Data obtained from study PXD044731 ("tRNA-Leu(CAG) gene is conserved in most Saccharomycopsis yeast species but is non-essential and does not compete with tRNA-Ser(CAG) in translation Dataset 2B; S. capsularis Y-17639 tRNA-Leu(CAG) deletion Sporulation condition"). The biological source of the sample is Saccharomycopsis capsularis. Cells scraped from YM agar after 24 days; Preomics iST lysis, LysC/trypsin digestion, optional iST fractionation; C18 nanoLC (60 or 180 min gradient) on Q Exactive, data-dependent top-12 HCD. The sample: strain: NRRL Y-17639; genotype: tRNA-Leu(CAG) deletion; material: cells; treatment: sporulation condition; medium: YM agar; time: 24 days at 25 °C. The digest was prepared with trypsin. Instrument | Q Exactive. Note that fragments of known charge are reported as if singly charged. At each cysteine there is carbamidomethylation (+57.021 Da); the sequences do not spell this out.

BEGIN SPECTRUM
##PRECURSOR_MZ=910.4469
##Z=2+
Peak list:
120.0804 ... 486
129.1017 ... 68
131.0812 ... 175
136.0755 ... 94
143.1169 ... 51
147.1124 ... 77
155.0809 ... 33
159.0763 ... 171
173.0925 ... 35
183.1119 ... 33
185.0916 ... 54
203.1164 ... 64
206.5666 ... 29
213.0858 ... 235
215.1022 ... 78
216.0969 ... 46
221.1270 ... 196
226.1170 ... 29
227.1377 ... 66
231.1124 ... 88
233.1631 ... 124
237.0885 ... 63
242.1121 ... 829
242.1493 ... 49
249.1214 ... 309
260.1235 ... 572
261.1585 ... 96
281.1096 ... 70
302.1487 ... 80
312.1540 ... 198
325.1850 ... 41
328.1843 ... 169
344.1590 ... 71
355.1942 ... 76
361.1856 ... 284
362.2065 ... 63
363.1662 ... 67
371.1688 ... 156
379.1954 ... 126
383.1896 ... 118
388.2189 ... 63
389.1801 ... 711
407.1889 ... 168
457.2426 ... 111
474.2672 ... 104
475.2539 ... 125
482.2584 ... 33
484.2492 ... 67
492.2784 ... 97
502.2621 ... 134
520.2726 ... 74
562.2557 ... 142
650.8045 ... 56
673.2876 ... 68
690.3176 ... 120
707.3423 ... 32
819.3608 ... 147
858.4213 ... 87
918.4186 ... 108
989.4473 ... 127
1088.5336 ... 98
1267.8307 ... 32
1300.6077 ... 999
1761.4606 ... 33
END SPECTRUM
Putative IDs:
- SATFLPDVAVEQNWDK | 0.99
Chemical formula: C82H122N20O27
Error: +0.2 ppm
Explained intensity: 78%
Bonds covered: 11 of 15
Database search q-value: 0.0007
Protein match: AMMECR1 domain-containing protein (DASC09_049180, A0AAV5QRP9)
Residues: 142-157
Observed mass: 1818.879 Da
Residues the ladder does not order: S1-A2, P6-D7, N13-D15
Peak labels:
120.08 imm F
129.10 y1-H2O
131.08 a2
147.11 y1
155.08 int(AT-H2O)
159.08 b2
173.09 int(AT)
185.09 int(PD-CO)
213.09 int(PD)
215.10 int(DV)
221.13 int(TF-CO)
231.11 int(TF-H2O)
233.16 int(FL-CO)
242.11 b3-H2O
249.12 int(TF)
260.12 b3
261.16 int(FL)
312.15 int(PDV)
362.21 int(TFL)
379.20 a4
383.19 int(PDVA)
389.18 b4-H2O
407.19 b4
482.26 int(PDVAV)
492.28 a5
502.26 b5-H2O
520.27 b5
562.26 y4
650.80 y11²⁺
673.29 y5-NH3
690.32 y5
707.34 y12²⁺
819.36 y6
858.42 y15-NH3²⁺
918.42 y7
989.45 y8
1088.53 y9
1300.61 y11